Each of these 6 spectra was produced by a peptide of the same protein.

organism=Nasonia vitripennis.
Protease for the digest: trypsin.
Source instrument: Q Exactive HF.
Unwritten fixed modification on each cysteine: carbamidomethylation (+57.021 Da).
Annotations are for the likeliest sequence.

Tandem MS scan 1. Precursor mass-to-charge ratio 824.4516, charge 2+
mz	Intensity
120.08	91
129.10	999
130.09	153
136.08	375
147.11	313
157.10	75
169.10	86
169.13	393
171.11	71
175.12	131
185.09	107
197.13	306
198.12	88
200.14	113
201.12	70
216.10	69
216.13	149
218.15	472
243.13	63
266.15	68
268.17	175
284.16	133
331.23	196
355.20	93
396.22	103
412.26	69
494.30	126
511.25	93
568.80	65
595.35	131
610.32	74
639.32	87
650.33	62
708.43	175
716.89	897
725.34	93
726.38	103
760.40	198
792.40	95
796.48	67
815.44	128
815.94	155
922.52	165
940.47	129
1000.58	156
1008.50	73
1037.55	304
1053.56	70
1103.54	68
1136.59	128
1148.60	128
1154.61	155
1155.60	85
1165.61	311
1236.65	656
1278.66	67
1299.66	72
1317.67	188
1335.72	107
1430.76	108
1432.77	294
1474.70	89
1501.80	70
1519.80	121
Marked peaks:
- y(1), 147.11
- y(2), 218.15
- y(3), 331.23
- y(4), 494.30
- y(5), 595.35
- y(6), 708.43
- y(8), 922.52
- y(9), 1037.55
- y(10), 1165.61
- y(11), 1236.65
- y(12), 1335.72
- y(13), 1432.77
- y(13)^2, 716.89
- y(14), 1519.80
- y(14)^2, 760.40
- b(2), 216.13
- b(4), 412.26
- b(7), 726.38
- b(9), 940.47
- b(10), 1053.56
- b(11), 1154.61
- b(12), 1317.67
- b(13), 1430.76
- b(14), 1501.80
- y(1)-H2O, 129.10
- y(1)-NH3, 130.09
- y(2)-H2O, 200.14
- y(2)-NH3, 201.12
- y(11)-NH3^2, 610.32
- b(2)-H2O, 198.12
- b(11)-H2O, 1136.59
- b(11)-H2O^2, 568.80
- b(12)-H2O, 1299.66
- b(12)-H2O^2, 650.33
- prec-H2O^2, 815.44
- prec-NH3^2, 815.94
- internal-SP-CO, 157.10
- internal-PV-CO, 169.13
- internal-VA, 171.11
- internal-SP, 185.09
- internal-PV, 197.13
- internal-SPV-H2O, 266.15
- internal-PVA, 268.17
- internal-SPV, 284.16
- internal-SPVA, 355.20
- internal-PVAQ, 396.22
- internal-PVAQD, 511.25
- imm. Y, 136.08
Proposed sequence: KSPVAQDVDLTYIAK
Confidence: 0.99

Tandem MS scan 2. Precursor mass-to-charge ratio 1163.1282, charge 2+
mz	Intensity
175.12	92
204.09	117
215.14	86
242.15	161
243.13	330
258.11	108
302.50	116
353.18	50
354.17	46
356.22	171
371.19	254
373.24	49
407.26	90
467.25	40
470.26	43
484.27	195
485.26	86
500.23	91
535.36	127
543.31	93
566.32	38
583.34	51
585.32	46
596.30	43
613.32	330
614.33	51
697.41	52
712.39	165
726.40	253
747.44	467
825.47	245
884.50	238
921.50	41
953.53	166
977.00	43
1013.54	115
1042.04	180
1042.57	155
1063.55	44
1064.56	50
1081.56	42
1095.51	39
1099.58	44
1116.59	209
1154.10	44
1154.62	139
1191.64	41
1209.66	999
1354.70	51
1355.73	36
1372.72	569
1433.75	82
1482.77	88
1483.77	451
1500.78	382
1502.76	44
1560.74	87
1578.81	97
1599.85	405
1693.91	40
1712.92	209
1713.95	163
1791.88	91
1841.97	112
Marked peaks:
- y(3), 407.26
- y(4), 535.36
- y(6), 747.44
- y(7), 884.50
- y(8), 1013.54
- y(10), 1209.66
- y(11), 1372.72
- y(12), 1500.78
- y(13), 1599.85
- y(14), 1712.92
- y(15), 1841.97
- y(15)^2, 921.50
- b(2), 243.13
- b(3), 356.22
- b(4), 484.27
- b(5), 613.32
- b(6), 726.40
- b(7), 825.47
- b(8), 953.53
- b(9), 1116.59
- b(13), 1578.81
- y(10)-H2O, 1191.64
- y(11)-H2O, 1354.70
- y(12)-H2O, 1482.77
- y(12)-NH3, 1483.77
- y(16)-NH3^2, 977.00
- b(4)-NH3, 467.25
- b(5)-NH3, 596.30
- b(9)-NH3, 1099.58
- b(18)-NH3^2, 1081.56
- a(2), 215.14
- a(5), 585.32
- prec-H2O^2, 1154.10
- prec-NH3^2, 1154.62
- internal-LQ, 242.15
- internal-QE, 258.11
- internal-ELQ-H2O, 353.18
- internal-ELQ, 371.19
- internal-QELV, 470.26
- internal-ELQE, 500.23
Proposed sequence: LELQELVQYPVEHPDKFLK
Confidence: 0.99

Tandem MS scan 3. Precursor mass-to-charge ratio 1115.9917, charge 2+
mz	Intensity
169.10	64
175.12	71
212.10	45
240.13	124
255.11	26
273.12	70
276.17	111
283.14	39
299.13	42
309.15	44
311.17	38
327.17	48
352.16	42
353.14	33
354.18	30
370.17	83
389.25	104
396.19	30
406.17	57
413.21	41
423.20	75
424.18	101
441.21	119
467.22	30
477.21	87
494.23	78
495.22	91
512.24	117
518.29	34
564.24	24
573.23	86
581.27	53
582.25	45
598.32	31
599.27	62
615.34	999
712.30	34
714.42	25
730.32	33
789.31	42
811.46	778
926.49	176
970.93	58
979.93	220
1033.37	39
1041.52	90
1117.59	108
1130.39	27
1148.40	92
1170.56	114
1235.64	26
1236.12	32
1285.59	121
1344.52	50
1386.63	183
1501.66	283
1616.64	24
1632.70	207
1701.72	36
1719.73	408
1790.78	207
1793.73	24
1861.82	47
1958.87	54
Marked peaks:
- y(1), 175.12
- y(2), 276.17
- y(3), 389.25
- y(4), 518.29
- y(5), 615.34
- y(6), 714.42
- y(7), 811.46
- y(8), 926.49
- y(9), 1041.52
- y(10), 1170.56
- y(11), 1285.59
- y(12), 1386.63
- y(13), 1501.66
- y(14), 1632.70
- y(15), 1719.73
- y(16), 1790.78
- y(17), 1861.82
- y(18), 1958.87
- y(18)^2, 979.93
- b(3), 273.12
- b(4), 370.17
- b(5), 441.21
- b(6), 512.24
- b(7), 599.27
- b(8), 730.32
- b(16), 1616.64
- y(5)-NH3, 598.32
- y(15)-H2O, 1701.72
- y(18)-H2O^2, 970.93
- b(3)-H2O, 255.11
- b(4)-H2O, 352.16
- b(4)-NH3, 353.14
- b(5)-H2O, 423.20
- b(5)-NH3, 424.18
- b(6)-H2O, 494.23
- b(6)-NH3, 495.22
- b(7)-H2O, 581.27
- b(7)-NH3, 582.25
- b(8)-H2O, 712.30
- a(5), 413.21
- internal-PA, 169.10
- internal-NP, 212.10
- internal-PAA, 240.13
- internal-NPA, 283.14
- internal-SNP, 299.13
- internal-PAAS, 327.17
- internal-NPAA, 354.18
- internal-PAASMD, 573.23
Proposed sequence: ASNPAASMDTDEDDPVPEITR
Confidence: 0.99

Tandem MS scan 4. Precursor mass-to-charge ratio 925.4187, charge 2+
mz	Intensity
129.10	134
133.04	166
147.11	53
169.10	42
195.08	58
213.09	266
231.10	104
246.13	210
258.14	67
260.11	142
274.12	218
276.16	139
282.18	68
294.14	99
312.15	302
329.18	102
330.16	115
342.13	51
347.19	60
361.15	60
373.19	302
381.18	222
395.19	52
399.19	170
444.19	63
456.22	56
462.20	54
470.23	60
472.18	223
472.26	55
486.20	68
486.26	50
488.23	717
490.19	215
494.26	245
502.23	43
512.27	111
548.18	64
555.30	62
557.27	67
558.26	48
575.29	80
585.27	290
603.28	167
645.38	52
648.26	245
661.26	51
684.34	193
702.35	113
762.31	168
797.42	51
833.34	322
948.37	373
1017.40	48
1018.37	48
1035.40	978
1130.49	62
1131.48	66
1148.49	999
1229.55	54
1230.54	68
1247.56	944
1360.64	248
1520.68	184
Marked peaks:
- y(1), 147.11
- y(2), 276.16
- y(4), 488.23
- y(5), 648.26
- y(6), 762.31
- y(7), 833.34
- y(8), 948.37
- y(9), 1035.40
- y(10), 1148.49
- y(11), 1247.56
- y(12), 1360.64
- y(13), 1520.68
- b(2), 231.10
- b(3), 330.16
- b(4), 490.19
- b(5), 603.28
- b(6), 702.35
- y(1)-H2O, 129.10
- y(2)-H2O, 258.14
- y(4)-H2O, 470.23
- y(9)-H2O, 1017.40
- y(9)-NH3, 1018.37
- y(11)-H2O, 1229.55
- y(11)-NH3, 1230.54
- b(2)-H2O, 213.09
- b(3)-H2O, 312.15
- b(4)-H2O, 472.18
- b(5)-H2O, 585.27
- b(6)-H2O, 684.34
- b(7)-H2O, 797.42
- a(4), 462.20
- a(5), 575.29
- internal-CI-CO, 246.13
- internal-VC, 260.11
- internal-CI, 274.12
- internal-PDE, 342.13
- internal-TVC, 361.15
- internal-VCI, 373.19
- internal-VCIV, 472.26
- imm. C(cam), 133.04
Proposed sequence: ETVCIVLSDANCPDEK
Confidence: 0.99

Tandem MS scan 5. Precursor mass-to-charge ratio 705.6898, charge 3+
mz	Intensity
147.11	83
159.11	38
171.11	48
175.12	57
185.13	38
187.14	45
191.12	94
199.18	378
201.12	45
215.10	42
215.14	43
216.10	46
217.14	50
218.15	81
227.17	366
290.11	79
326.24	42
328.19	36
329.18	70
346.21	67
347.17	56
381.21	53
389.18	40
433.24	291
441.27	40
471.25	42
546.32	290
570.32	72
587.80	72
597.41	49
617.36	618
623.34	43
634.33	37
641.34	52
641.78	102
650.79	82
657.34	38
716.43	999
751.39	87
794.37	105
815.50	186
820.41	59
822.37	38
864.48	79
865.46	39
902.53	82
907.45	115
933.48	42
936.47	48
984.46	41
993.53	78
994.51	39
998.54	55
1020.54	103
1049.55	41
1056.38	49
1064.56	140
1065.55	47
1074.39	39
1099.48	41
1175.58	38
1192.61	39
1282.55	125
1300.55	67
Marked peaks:
- y(1), 147.11
- y(2), 218.15
- y(3), 346.21
- y(4), 433.24
- y(5), 546.32
- y(6), 617.36
- y(7), 716.43
- y(8), 815.50
- y(9), 902.53
- b(2), 227.17
- b(3), 326.24
- b(4), 441.27
- b(5), 570.32
- b(6), 641.34
- b(9), 984.46
- b(10), 1099.48
- b(12), 1300.55
- y(2)-NH3, 201.12
- y(3)-NH3, 329.18
- b(6)-H2O, 623.34
- b(12)-H2O, 1282.55
- a(2), 199.18
- internal-VA, 171.11
- internal-AL, 185.13
- internal-VD, 215.10
- internal-SQ, 216.10
Proposed sequence: LLVDEANNDDNSVVALSQAK
Confidence: 0.99

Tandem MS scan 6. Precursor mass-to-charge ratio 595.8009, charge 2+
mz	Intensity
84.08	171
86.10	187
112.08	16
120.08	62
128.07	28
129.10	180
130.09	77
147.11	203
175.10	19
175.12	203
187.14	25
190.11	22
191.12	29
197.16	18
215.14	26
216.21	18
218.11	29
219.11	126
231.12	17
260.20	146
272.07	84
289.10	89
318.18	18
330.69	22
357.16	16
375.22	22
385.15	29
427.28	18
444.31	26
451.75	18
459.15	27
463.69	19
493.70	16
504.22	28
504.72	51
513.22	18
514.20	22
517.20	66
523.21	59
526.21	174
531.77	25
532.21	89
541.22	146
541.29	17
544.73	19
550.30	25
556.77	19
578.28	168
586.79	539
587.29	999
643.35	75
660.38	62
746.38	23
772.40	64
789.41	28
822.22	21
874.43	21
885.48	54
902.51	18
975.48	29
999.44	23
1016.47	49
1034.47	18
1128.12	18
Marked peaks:
- y(1), 175.12
- y(3), 444.31
- y(5), 660.38
- y(5)^2, 330.69
- y(6), 789.41
- y(7), 902.51
- y(7)^2, 451.75
- y(8)^2, 531.77
- b(2), 289.10
- b(8), 1016.47
- y(3)-NH3, 427.28
- y(5)-NH3, 643.35
- y(6)-NH3, 772.40
- y(7)-NH3, 885.48
- b(2)-NH3, 272.07
- b(3)-NH3, 385.15
- b(4)-H2O, 513.22
- b(4)-NH3, 514.20
- b(8)-NH3, 999.44
- prec-H2O^2, 586.79
- prec-NH3^2, 587.29
- imm. L/I, 86.10
Proposed sequence: QCIESEIRR
Confidence: 0.99

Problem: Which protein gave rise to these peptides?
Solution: vesicle-fusing ATPase (A0A7M7G6V3).

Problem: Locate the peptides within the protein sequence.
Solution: LLVDEANNDDNSVVALSQAK (24-43), ETVCIVLSDANCPDEK (64-79), LELQELVQYPVEHPDKFLK (485-503), KSPVAQDVDLTYIAK (661-675), QCIESEIRR (699-707), ASNPAASMDTDEDDPVPEITR (712-732).

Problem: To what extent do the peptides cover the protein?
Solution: 100 of its 801 residues (12%).